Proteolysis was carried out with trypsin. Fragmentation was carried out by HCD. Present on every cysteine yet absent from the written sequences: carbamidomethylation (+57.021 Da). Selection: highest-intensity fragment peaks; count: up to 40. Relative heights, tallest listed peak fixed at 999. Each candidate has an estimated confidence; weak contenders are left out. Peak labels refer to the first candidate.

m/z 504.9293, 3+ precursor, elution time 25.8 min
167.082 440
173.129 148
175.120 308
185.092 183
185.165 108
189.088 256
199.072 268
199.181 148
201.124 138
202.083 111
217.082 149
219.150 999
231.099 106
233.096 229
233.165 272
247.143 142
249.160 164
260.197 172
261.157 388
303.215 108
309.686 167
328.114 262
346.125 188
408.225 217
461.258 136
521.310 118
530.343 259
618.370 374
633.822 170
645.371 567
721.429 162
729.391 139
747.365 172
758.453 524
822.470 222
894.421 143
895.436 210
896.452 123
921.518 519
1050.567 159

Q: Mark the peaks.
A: 175.120: y1; 189.088: int. DT-CO; 199.072: int. DT-H2O; 217.082: int. DT; 219.150: a2; 231.099: int. TE; 247.143: b2; 303.215: y2; 328.114: int. DTE-H2O; 346.125: int. DTE; 461.258: y7(2+); 530.343: y4; 633.822: y10(2+); 645.371: y5; 758.453: y6; 921.518: y7; 1050.567: y8

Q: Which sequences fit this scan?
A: {"FVDTEYIDNIKR": "secure, 99%"}

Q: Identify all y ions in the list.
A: y1, y2, y4, y5, y6, y7, y8 and y10.

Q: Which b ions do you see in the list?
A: b2.

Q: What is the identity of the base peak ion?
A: Ion a2 is the peak at m/z 219.150: the first 2 residues (FV), charge 1+, minus CO.